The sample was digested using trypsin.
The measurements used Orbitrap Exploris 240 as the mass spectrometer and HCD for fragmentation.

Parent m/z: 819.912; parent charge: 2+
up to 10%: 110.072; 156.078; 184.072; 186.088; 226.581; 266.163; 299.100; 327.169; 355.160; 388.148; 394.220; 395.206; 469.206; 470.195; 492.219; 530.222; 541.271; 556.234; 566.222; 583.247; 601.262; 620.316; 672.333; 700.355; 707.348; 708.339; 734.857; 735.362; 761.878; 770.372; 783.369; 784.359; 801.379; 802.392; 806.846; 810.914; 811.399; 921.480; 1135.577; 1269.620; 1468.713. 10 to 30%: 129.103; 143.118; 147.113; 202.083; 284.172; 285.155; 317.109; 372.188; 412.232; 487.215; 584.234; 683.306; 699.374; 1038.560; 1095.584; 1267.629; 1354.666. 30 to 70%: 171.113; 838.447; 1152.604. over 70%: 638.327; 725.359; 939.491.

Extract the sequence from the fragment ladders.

The precursor m/z of 819.912 at charge 2+ translates to a neutral mass of 1637.809 Da.

y series, reading in from the C-terminus, initial value water plus a proton (19.018):
y1 147.113: +128.095 = K
y2 284.172: +137.059 = H
y3 412.232: +128.060 = Q
y4 541.271: +129.039 = E
y5 638.327: +97.056 = P
y6 725.359: +87.032 = S
y7 838.447: +113.088 = L/I
y8 939.491: +101.044 = T
y9 1038.560: +99.069 = V
y10 1095.584: +57.024 = G
y11 1152.604: +57.020 = G
y12 1267.629: +115.025 = D
y13 1354.666: +87.037 = S
y14 1468.713: +114.047 = N
Gap between the last y ion and the whole peptide (MH+): 170.10 = a gap (could be A + V, or G + L/I, in either order)

From the N-terminus, the b series, with one proton (1.007) as its origin:
b2 171.113: +170.106 = a gap (could be A + V, or G + L/I, in either order)
b3 285.155: +114.042 = N
b4 372.188: +87.033 = S
b5 487.215: +115.027 = D
b? 601.262: +114.047 = maybe N, or G + G
b? 801.379: +200.117 = a gap (could be L/I + S, or T + V, in either order)

Combined: [170.106]NSDGGVTLSPEQHK. These steps give only the mass of each gap. I and L are not distinguished.

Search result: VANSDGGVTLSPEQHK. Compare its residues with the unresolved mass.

- VA: calculated 170.106, observed 170.106
Calculated mass 1637.801 Da; observed 1637.809 Da.

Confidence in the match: 0.99
Peak identities: 110.072 = Imm-H, 129.103 = y1-H2O, 143.118 = a2, 147.113 = y1, 171.113 = b2, 184.072 = int. NS-H2O, 186.088 = int. AN, 202.083 = int. NS, 266.163 = y2-H2O, 284.172 = y2, 285.155 = b3, 299.100 = int. NSD-H2O, 317.109 = int. NSD, 355.160 = b4-NH3, 372.188 = b4, 388.148 = int. ANSD, 394.220 = y3-H2O, 395.206 = y3-NH3, 412.232 = y3, 469.206 = b5-H2O, 487.215 = b5, 492.219 = int. PEQH, 541.271 = y4, 583.247 = b7-H2O, 584.234 = b7-NH3, 601.262 = b7, 620.316 = y5-H2O, 638.327 = y5, 683.306 = b8-NH3, 707.348 = y6-H2O, 708.339 = y6-NH3, 725.359 = y6, 734.857 = y14++, 735.362 = y14++ 13C, 770.372 = y15++, 783.369 = b9-H2O, 801.379 = b9, 811.399 = parent-NH3++, 838.447 = y7, 921.480 = y8-H2O, 939.491 = y8, 1038.560 = y9, 1095.584 = y10, 1135.577 = y11-NH3, 1152.604 = y11, 1267.629 = y12, 1354.666 = y13, 1468.713 = y14